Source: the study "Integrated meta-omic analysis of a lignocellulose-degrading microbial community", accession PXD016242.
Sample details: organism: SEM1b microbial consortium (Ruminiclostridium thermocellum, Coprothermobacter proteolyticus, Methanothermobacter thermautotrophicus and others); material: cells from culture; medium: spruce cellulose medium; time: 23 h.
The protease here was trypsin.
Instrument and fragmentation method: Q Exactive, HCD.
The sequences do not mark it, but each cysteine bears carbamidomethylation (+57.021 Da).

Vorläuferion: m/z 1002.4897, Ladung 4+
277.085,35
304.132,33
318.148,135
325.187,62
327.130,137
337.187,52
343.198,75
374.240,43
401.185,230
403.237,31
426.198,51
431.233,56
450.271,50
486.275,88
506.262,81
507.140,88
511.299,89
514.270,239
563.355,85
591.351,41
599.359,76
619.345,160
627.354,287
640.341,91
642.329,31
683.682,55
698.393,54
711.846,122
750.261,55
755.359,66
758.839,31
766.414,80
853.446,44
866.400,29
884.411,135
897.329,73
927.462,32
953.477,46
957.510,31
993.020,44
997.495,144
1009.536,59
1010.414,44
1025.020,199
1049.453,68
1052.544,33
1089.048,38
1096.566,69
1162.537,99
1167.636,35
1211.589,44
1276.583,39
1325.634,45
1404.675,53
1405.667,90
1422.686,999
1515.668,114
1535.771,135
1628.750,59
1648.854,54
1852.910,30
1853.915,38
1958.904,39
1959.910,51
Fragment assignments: 374.240 -> y3 +INK; 511.299 -> y4 +H; 640.341 -> y5 +E; 884.411 -> y7 +ED; 997.495 -> y8 +I; 1096.566 -> y9 +V; 1211.589 -> y10 +D; 1325.634 -> y11 +N; 1422.686 -> y12 +P; 711.846 -> y12^2; 1535.771 -> y13 +I; 1648.854 -> y14 +I; 1852.910 -> y16 +GM[Oxidation]; 1025.020 -> y18^2 +PV; 683.682 -> y18^3; 1089.048 -> y20^2 +GA; 343.198 -> b3 +DKV; 506.262 -> b4 +Y; 619.345 -> b5 +I; 766.414 -> b6 +F; 853.446 -> b7 +S; 1009.536 -> b9 +GV; 1515.668 -> b13; 1628.750 -> b14 +I; 1958.904 -> b18; 866.400 -> y7-H2O; 1404.675 -> y12-H2O; 1405.667 -> y12-NH3; 993.020 -> y18-CH4SO^2; 325.187 -> b3-H2O; 591.351 -> a5; 277.085 -> internal M[Oxidation]E; 304.132 -> internal GVM[Oxidation]; 318.148 -> internal GM[Oxidation]I; 327.130 -> internal PND; 401.185 -> internal PVGM[Oxidation]; 426.198 -> internal PNDV; 431.233 -> internal GM[Oxidation]II; 507.140 -> internal M[Oxidation]EDD; 514.270 -> internal PVGM[Oxidation]I; 627.354 -> internal PVGM[Oxidation]II; 1853.915 -> y16 13C; 1959.910 -> b18 13C
Proposed sequence: DKVYIFSGVM[Oxidation]EDDITTGAPVGM[Oxidation]IIPNDVIEDEHINK (prob. 0.99)
Mods: oxidation on M10 and oxidation on M22
Formula: C175H276N42O61S2
Cleavages seen: 22 of 35
Source protein: Chorismate synthase (aroC, A3DDD8)
Species: Acetivibrio thermocellus
Measured neutral mass: 4005.930 Da